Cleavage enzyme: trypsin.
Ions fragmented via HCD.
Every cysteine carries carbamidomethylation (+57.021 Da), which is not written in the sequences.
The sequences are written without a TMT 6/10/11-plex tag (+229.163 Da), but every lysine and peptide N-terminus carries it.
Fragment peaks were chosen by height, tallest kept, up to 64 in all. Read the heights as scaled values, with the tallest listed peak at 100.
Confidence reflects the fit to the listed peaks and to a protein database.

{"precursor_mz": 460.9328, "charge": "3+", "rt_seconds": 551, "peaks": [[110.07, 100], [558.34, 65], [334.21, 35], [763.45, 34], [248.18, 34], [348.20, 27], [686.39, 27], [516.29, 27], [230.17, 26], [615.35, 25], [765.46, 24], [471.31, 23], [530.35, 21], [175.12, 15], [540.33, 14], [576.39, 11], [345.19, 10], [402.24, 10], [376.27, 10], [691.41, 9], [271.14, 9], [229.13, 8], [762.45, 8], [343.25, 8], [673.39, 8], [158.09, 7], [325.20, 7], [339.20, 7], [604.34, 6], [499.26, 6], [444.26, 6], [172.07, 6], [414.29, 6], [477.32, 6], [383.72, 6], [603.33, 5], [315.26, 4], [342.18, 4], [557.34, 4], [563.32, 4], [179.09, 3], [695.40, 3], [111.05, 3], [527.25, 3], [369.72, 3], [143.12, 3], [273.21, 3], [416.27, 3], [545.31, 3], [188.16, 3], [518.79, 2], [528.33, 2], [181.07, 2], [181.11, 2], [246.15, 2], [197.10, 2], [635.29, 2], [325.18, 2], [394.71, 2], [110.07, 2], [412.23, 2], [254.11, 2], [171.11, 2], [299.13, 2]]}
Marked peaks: 175.12 = y1 | 246.15 = y2 | 402.24 = y4 | 516.29 = y5 | 615.35 = y6 | 686.39 = y7 | 412.23 = y8 2+ | 343.25 = b1 | 414.29 = b2 | 471.31 = b3 | 558.34 = b4 | 695.40 = b5 | 348.20 = b5 2+ | 383.72 = b6 2+ | 518.79 = b9 2+ | 158.09 = y1-NH3 | 229.13 = y2-NH3 | 499.26 = y5-NH3 | 540.33 = b4-H2O | 339.20 = b5-H2O 2+ | 315.26 = a1 | 530.35 = a4 | 143.12 = int. AV-CO | 171.11 = int. AV | 172.07 = int. NG | 271.14 = int. VNG | 342.18 = int. AVNG | 110.07 = imm(H) | 230.17 = tag ion
ID: IAGSHAVNGVAR
Chance of being right: 99%
Could also be: none in contention
Mods: only the fixed ones
Chemical formula: C56[13C]4H102N19[15N]O17
Calculated mass: 1379.7836 Da
Mass error: -5.1 ppm
Bonds covered: 11 of 11
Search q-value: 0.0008
Precursor neutral mass: 1379.777 Da
Specificity: one end was not made by the enzyme